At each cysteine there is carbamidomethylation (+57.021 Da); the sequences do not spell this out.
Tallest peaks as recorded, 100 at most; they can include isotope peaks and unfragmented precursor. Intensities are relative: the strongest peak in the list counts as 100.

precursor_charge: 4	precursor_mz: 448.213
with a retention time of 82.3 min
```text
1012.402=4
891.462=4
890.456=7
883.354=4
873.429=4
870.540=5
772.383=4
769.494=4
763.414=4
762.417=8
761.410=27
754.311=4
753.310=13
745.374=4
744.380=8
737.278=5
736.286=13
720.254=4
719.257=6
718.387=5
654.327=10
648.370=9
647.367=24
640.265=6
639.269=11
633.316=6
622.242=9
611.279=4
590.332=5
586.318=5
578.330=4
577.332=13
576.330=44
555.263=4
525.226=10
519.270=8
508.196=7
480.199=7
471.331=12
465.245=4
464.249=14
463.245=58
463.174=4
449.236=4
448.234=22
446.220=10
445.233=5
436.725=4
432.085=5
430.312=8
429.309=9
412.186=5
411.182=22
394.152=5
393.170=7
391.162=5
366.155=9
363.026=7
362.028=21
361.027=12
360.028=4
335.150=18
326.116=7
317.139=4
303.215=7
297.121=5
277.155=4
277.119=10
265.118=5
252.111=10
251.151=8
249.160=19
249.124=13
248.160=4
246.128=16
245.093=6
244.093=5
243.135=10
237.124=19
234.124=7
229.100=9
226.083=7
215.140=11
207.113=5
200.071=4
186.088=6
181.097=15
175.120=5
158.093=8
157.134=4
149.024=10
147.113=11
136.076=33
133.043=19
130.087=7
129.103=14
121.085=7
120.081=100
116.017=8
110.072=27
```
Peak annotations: 147.113 y1 +K; 303.215 y2 +R; 463.245 y3 +C; 576.330 y4 +L; 647.367 y5 +A; 761.410 y6 +N; 890.456 y7 +E; 519.270 y8 2+ +F; 411.182 b3 +CLH; 525.226 b4 +N; 639.269 b5 +N; 753.310 b6 +N; 129.103 y1-H2O; 130.087 y1-NH3; 445.233 y3-H2O; 446.220 y3-NH3; 744.380 y6-NH3; 873.429 y7-NH3; 436.725 y7-H2O 2+; 393.170 b3-H2O; 508.196 b4-NH3; 622.242 b5-NH3; 736.286 b6-NH3; 883.354 b7-NH3; 1012.402 b8-NH3; 133.043 a1; 246.128 a2; 158.093 NA-CO internal; 186.088 NA internal; 226.083 EN-H2O internal; 244.093 EN internal; 249.124 FE-CO internal; 251.151 LH internal; 252.111 HN internal; 277.119 FE internal; 317.139 CR internal; 366.155 HNN internal; 391.162 NFE internal; 480.199 HNNN internal; 110.072 immonium H; 120.081 immonium F; 121.085 immonium F iso1; 412.186 b3 iso1; 464.249 y3 iso1; 577.332 y4 iso1; 648.370 y5 iso1; 754.311 b6 iso1; 762.417 y6 iso1; 763.414 y6 iso2; 891.462 y7 iso1
Candidate peptides:
1. CLHNNNFENALCRK, 99%
Modified residues: only the fixed ones
Elemental formula: C73H116N26O23S2
Theoretical neutral mass: 1788.8148 Da
Bond coverage: 11 of 13
Protein match: Cytochrome c oxidase assembly protein COX19 (COX19, Q49B96)
Neutral mass: 1788.823 Da
Order not fixed by the main ion series: C1-H3

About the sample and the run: Sample: Homo sapiens. Sample details: strain: HEK293T; material: cells; method: Q Exactive, data-dependent MS/MS. The protein sample was treated with trypsin for digestion. Peptide fragmentation: HCD.